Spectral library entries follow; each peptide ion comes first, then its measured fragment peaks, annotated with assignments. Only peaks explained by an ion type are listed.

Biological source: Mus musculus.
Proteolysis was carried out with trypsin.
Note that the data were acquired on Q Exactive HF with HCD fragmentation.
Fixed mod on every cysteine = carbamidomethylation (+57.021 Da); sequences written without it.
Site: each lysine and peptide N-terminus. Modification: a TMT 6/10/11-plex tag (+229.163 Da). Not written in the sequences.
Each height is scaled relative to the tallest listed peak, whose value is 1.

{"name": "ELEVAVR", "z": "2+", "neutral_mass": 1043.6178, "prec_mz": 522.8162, "m_z": [158.093, 175.119, 230.170, 257.161, 328.198, 331.218, 342.202, 345.224, 359.212, 413.239, 444.292, 472.297, 601.340, 672.413, 686.418, 700.408, 743.450, 771.444], "intensity": [0.26, 0.94, 1.00, 0.18, 0.03, 0.16, 0.03, 0.03, 0.25, 0.03, 0.18, 0.26, 0.85, 0.07, 0.16, 0.43, 0.03, 0.29], "label": ["y1-NH3", "y1", "intact tag", "y2-NH3", "y3-NH3", "a1", "LEV internal", "y3", "b1", "LEVA internal", "y4", "b2", "b3", "a4", "y6", "b4", "a5", "b5"]}
Estimated probability: 0.95

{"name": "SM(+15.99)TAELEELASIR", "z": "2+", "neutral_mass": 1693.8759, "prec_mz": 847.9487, "m_z": [158.092, 175.119, 230.170, 271.176, 288.203, 289.207, 317.202, 358.207, 372.176, 375.235, 400.239, 429.246, 446.271, 501.286, 559.356, 565.286, 572.324, 688.398, 701.367, 765.364, 814.450, 930.524, 943.489, 1072.535, 1073.538, 1130.600, 1256.654], "intensity": [0.13, 0.57, 1.00, 0.10, 0.11, 0.56, 0.27, 0.06, 0.03, 0.12, 0.10, 0.03, 0.05, 0.05, 0.16, 0.02, 0.10, 0.04, 0.28, 0.09, 0.09, 0.10, 0.13, 0.16, 0.19, 0.14, 0.03], "label": ["y1-NH3", "y1", "intact tag", "y2-NH3", "y2", "a1", "b1", "y3-NH3", "ELE internal", "y3", "b2-CH4SO", "y4-NH3", "y4", "b3-CH4SO", "y5", "b3", "b4-CH4SO", "y6", "b5-CH4SO", "b5", "b6-CH4SO", "y8", "b7-CH4SO", "b8-CH4SO", "b8-CH4SO iso1", "y10", "b10-CH4SO"]}
Estimated probability: 0.99

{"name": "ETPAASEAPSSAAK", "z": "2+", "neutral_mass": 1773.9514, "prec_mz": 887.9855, "m_z": [169.097, 230.170, 240.134, 288.119, 331.217, 343.161, 359.157, 359.212, 376.275, 414.199, 432.265, 442.250, 447.312, 456.209, 460.260, 518.350, 527.246, 600.356, 605.382, 628.350, 671.393, 692.413, 699.387, 758.427, 768.410, 786.418, 789.467, 860.502, 897.453, 915.463, 958.499, 986.501, 989.544, 1076.577, 1147.612, 1315.704], "intensity": [0.10, 1.00, 0.07, 0.03, 0.28, 0.02, 0.02, 0.66, 0.35, 0.02, 0.28, 0.03, 0.26, 0.03, 0.57, 0.19, 0.04, 0.11, 0.14, 0.28, 0.07, 0.06, 0.16, 0.02, 0.02, 0.09, 0.60, 0.17, 0.03, 0.27, 0.03, 0.18, 0.07, 0.13, 0.02, 0.14], "label": ["PA internal", "intact tag", "PAA internal", "ASE internal", "a1", "APSS internal", "AASE internal", "b1", "y1", "PSSAA internal", "a2", "b2-H2O", "y2", "PAASE internal", "b2", "y3", "PAASEA internal", "a4", "y4", "b4", "a5", "y5", "b5", "a6", "b6-H2O", "b6", "y6", "y7", "b7-H2O", "b7", "a8", "b8", "y8", "y9", "y10", "y12"]}
Estimated probability: 0.99

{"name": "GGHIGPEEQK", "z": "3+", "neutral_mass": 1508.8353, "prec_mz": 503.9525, "m_z": [155.081, 199.108, 227.103, 230.170, 241.140, 284.124, 287.192, 316.217, 344.212, 356.145, 376.275, 453.277, 481.272, 486.324, 487.308, 566.361, 594.357, 615.367, 633.377, 651.378, 744.408, 762.419, 859.470, 916.492], "intensity": [0.19, 0.17, 0.16, 0.48, 0.09, 0.06, 0.07, 0.09, 0.41, 0.06, 0.40, 0.67, 1.00, 0.02, 0.15, 0.15, 0.10, 0.07, 0.18, 0.08, 0.12, 0.14, 0.06, 0.09], "label": ["GP internal", "PE-CO internal", "PE internal", "intact tag", "b3++", "GPE internal", "b1", "a2", "b2", "PEE internal", "y1", "a3", "b3", "y2-H2O", "y2-NH3", "a4", "b4", "y3-H2O", "y3", "b5", "y4-H2O", "y4", "y5", "y6"]}
Estimated probability: 0.99

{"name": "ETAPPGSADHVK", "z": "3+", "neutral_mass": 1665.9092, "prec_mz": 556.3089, "m_z": [230.170, 306.704, 324.130, 331.218, 359.212, 376.276, 428.178, 432.265, 460.260, 475.344, 503.303, 525.230, 531.298, 568.813, 612.402, 727.430, 782.426, 798.463, 1055.517], "intensity": [0.94, 0.04, 0.04, 0.07, 0.23, 0.78, 0.07, 0.06, 0.46, 0.61, 0.16, 0.20, 1.00, 0.04, 0.19, 0.05, 0.03, 0.03, 0.17], "label": ["intact tag", "y3++", "ADH internal", "a1", "b1", "y1", "PGSAD internal", "a2", "b2", "y2", "a3", "PPGSAD internal", "b3", "y9++", "y3", "y4", "b6", "y5", "b9"]}
Estimated probability: 0.99